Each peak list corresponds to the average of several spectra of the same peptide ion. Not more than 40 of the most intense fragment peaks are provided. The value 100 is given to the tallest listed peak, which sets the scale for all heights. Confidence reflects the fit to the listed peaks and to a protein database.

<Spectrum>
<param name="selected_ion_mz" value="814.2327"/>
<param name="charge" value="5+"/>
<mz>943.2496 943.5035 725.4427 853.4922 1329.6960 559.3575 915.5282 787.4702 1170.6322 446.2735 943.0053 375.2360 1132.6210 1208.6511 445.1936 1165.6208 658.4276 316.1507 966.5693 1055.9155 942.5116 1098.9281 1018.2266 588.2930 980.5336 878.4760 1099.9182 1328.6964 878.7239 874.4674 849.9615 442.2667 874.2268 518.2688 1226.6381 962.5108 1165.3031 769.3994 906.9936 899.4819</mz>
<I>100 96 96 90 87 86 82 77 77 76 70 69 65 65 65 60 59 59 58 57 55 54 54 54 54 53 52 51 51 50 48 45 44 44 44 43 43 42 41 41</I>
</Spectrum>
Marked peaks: y_6 (725.4427), y_7 +Q (853.4922), y_8 +L (966.5693), y_24(3+) (942.5116), y_25(3+) +N (980.5336), y_26(3+) +L (1018.2266), y_27(3+) +L (1055.9155), y_28(3+) +E (1098.9281), y_29(3+) +T (1132.6210), y_30(3+) +N (1170.6322), b_3 +SVE (316.1507), b_4 +E (445.1936)
Peptide matches: {"SVEELNTELLNLLREQFNLRM(ox)QAASGQLQQSHLLK": "fairly confident"}
Mods: oxidation on M21; Formula: C175H292N52O57S; Monoisotopic mass: 4066.1270 Da; Organism: Escherichia coli

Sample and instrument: Organism of origin: Escherichia coli. Fragmentation | HCD.